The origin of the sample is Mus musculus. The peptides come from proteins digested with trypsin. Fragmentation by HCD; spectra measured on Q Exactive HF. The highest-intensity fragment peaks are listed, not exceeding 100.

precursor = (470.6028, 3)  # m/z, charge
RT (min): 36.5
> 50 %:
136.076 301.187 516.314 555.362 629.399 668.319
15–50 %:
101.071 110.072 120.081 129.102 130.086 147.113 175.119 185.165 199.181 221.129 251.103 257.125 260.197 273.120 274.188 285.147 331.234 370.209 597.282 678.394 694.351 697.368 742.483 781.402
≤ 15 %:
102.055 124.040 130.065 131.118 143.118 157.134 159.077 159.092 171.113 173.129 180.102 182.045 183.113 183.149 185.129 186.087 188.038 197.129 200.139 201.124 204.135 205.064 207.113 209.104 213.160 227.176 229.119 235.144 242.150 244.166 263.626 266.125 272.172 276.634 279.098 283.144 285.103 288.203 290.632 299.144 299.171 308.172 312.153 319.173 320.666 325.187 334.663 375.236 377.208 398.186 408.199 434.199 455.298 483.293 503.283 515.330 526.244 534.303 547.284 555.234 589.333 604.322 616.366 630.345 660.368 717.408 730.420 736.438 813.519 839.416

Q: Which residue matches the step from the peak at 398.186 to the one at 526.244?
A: Spacing 128.058 -> glutamine (Q), residue mass 128.059.

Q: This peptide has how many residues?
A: It has 13 residues.

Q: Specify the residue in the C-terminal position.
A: It is lysine (K).

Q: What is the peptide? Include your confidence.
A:
1) LM[Oxidation]HQAALLGQALK, 99%

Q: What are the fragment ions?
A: 516.31: y5, 629.40: y6, 668.32: b6, 147.11: y1, 129.10: y1-H2O, 110.07: imm(H), 257.13: internal-GQA, 781.40: b7, 742.48: y7, 597.28: b5, 260.20: y2, 370.21: internal-LGQA, 130.09: y1-NH3, 101.07: imm(Q), 331.23: y3, 299.14: b5^2, 604.32: b6-CH4SO, 717.41: b7-CH4SO, 334.66: b6^2, 526.24: b4, 813.52: y8, 299.17: internal-LGQ, 197.13: b2-CH4SO, 398.19: b3, 290.63: b5-NH3^2, 263.63: b4^2, 408.20: internal-HQAA